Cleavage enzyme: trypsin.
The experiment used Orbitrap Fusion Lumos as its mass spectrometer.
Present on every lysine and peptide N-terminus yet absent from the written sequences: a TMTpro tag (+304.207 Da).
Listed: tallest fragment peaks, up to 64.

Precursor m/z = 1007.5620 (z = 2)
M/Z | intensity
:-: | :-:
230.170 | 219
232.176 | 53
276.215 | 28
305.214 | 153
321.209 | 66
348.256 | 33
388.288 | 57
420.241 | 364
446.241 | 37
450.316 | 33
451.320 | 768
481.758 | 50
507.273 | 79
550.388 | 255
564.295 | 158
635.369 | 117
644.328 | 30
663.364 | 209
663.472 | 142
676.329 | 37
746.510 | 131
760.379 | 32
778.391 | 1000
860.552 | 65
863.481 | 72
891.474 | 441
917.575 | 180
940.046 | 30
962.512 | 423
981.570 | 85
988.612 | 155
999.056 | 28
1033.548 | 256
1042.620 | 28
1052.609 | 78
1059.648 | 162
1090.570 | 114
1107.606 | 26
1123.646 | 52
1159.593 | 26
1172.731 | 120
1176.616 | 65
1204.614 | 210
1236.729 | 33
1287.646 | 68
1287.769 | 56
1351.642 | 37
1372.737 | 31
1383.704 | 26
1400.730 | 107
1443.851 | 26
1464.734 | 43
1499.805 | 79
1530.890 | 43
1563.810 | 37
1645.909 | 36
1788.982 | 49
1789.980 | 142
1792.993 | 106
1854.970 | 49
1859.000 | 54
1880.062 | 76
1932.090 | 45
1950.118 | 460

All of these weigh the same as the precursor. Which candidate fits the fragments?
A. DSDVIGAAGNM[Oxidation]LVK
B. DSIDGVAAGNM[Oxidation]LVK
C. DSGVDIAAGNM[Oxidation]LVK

C
The b and y ion matches total 16 for A, 16 for B and 20 for C.

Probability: 0.99
Fragment annotation:
cleaved tag	305.214
b1	420.241
y1	451.320
b2	507.273
y2	550.388
b3	564.295
a4	635.369
b4	663.364
y3	663.472
y4-CH4SO	746.510
b5-H2O	760.379
b5	778.391
y5-CH4SO	860.552
a6	863.481
b6	891.474
y6-CH4SO	917.575
b7	962.512
y6	981.570
y7-CH4SO	988.612
precursor-NH3^2+	999.056
b8	1033.548
y7	1052.609
y8-CH4SO	1059.648
b9	1090.570
y8	1123.646
y9-CH4SO	1172.731
a10	1176.616
b10	1204.614
y9	1236.729
b11-CH4SO	1287.646
b11	1351.642
b12-CH4SO	1400.730
y12-CH4SO	1443.851
b12	1464.734
b13-CH4SO	1499.805
y13-CH4SO	1530.890
b13	1563.810